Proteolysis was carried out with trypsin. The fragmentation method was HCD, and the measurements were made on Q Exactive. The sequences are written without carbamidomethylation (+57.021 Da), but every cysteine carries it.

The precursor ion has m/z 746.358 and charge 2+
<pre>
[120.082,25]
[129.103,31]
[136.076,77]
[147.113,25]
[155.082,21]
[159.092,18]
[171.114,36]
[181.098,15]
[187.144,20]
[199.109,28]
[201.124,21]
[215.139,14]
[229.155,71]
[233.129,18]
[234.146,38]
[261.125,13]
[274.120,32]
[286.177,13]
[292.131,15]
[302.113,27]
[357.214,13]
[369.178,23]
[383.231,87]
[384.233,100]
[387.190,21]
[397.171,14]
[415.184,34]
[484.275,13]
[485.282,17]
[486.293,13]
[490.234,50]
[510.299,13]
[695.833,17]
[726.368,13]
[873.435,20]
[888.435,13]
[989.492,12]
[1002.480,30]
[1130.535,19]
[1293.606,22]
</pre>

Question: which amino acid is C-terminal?
That is lysine (K).

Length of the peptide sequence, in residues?
Its length is 12 residues.

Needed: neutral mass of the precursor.
Evaluating 2 × (m/z − 1.00728) gives 1490.701 Da.

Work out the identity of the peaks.
147.113 y1
234.146 y2
510.299 y4
726.368 y6
873.435 y7
1002.480 y8
1130.535 y9
1293.606 y10
695.833 y11++
199.109 b2
490.234 b4
129.103 y1-H2O
181.098 b2-H2O
171.114 a2
120.082 imm. F
136.076 imm. Y

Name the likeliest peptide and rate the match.
TPYQEFTDYLSK
Est. probability: 99%

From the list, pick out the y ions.
y1, y2, y4, y6, y7, y8, y9, y10 and y11.

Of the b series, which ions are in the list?
b2 and b4.

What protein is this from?
Small ribosomal subunit protein uS5 (NEMVEDRAFT_v1g178799, A7RJJ7), residues 248 to 259.